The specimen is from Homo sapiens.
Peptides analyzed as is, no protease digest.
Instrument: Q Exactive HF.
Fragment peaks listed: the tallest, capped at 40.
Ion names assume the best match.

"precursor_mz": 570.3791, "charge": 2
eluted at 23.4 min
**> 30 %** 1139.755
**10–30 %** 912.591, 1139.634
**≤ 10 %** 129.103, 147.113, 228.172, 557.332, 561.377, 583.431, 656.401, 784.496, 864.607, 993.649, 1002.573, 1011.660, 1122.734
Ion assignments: 147.113 y1 +K | 557.332 y5 | 656.401 y6 +V | 784.496 y7 +K | 912.591 y8 +K | 1011.660 y9 +V | 228.172 b2 +KV | 583.431 b5 +KKV | 864.607 b8 +PLA | 993.649 b9 +E | 129.103 y1-H2O | 561.377 prec-H2O++ | 1139.755 prec
Plausible peptides:
1. KVKKVPLAEK (high)
PTMs: none
Chemical formula: C53H98N14O13
Monoisotopic mass: 1138.7438 Da
Error: -0.1 ppm
Protein match: Guanine nucleotide-binding protein G(s) subunit alpha isoforms XLas (GNAS, Q5JWF2)
Residues: 635-644
Protein's organism: Homo sapiens
Order not fixed by the main ion series: P6-A8